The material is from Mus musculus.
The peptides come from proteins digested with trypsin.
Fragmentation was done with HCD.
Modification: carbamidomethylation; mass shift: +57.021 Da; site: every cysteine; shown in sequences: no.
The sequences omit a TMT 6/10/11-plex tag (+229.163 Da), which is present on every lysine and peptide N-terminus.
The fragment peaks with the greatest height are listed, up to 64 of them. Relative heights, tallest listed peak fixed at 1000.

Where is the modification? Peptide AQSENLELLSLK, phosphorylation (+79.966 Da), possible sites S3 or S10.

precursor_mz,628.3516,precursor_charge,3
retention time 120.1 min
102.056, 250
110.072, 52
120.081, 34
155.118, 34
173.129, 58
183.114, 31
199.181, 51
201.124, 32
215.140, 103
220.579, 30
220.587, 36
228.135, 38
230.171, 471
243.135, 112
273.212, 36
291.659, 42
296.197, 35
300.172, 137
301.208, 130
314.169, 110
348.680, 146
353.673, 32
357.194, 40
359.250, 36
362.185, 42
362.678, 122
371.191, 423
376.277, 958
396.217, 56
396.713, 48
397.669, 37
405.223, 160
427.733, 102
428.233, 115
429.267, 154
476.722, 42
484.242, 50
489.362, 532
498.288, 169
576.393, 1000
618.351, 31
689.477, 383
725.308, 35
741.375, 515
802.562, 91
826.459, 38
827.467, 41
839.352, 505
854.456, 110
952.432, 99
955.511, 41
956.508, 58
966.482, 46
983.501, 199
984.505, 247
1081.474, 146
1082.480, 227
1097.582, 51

So it is S3: AQS(ph)ENLELLSLK. Fits S3, not S10: y3 at 576.393, y4 at 689.477 and b5 at 839.352.

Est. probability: 99%
Assignments:
  376.277 y1
  489.362 y2
  576.393 y3
  689.477 y4
  802.562 y5
  301.208 b1
  429.267 b2
  725.308 b4
  839.352 b5
  952.432 b6
  1081.474 b7
  359.250 y1-NH3
  498.288 b3-H3PO4
  741.375 b5-H3PO4
  854.456 b6-H3PO4
  983.501 b7-H3PO4
  273.212 a1
  173.129 int LS-CO
  183.114 int LS-H2O
  201.124 int LS
  215.140 int LE-CO
  228.135 int NL
  243.135 int LE
  102.056 imm. E
  230.171 tag ion
  984.505 b7-H3PO4 M+1